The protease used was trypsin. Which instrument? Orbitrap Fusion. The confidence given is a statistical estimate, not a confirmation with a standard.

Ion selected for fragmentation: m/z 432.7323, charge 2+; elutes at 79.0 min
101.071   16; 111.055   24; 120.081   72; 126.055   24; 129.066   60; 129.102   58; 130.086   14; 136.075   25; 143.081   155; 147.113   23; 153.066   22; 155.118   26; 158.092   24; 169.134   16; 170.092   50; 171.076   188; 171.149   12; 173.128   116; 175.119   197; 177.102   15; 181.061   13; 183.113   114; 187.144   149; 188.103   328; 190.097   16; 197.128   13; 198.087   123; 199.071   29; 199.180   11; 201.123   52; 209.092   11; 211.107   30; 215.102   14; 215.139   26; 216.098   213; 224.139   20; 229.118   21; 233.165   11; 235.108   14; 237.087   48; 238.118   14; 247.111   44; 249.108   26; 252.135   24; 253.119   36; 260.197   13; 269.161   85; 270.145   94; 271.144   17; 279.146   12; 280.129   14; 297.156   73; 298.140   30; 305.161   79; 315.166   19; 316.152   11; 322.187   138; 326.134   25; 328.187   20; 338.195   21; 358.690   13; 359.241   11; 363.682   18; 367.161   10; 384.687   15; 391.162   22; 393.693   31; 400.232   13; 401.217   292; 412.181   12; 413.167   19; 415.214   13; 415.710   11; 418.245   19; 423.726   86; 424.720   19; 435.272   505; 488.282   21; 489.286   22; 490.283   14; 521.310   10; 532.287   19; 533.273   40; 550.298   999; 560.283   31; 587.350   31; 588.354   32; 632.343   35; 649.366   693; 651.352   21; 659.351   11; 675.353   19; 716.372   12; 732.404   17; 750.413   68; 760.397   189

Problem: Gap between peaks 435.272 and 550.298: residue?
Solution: Here the gap is 115.026, a match for aspartate (D) with its residue mass of 115.027.

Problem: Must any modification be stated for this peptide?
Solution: No modification to report.

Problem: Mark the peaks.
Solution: 175.119 = y1; 322.187 = y2; 435.272 = y3; 550.298 = y4; 649.366 = y5; 750.413 = y6; 216.098 = b2; 315.166 = b3; 158.092 = y1-NH3; 305.161 = y2-NH3; 418.245 = y3-NH3; 532.287 = y4-H2O; 533.273 = y4-NH3; 632.343 = y5-NH3; 732.404 = y6-H2O; 198.087 = b2-H2O; 199.071 = b2-NH3; 297.156 = b3-H2O; 298.140 = b3-NH3; 412.181 = b4-H2O; 413.167 = b4-NH3; 188.103 = a2; 423.726 = prec-H2O²⁺; 173.128 = internal TV-CO; 183.113 = internal TV-H2O; 201.123 = internal TV; 215.102 = internal VD; 229.118 = internal DL; 316.152 = internal TVD; 328.187 = internal VDL; 120.081 = imm F

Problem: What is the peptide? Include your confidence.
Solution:
1) NTVDLFR, 99%

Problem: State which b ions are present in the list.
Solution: b2 and b3.

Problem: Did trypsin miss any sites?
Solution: Missed cleavages: none.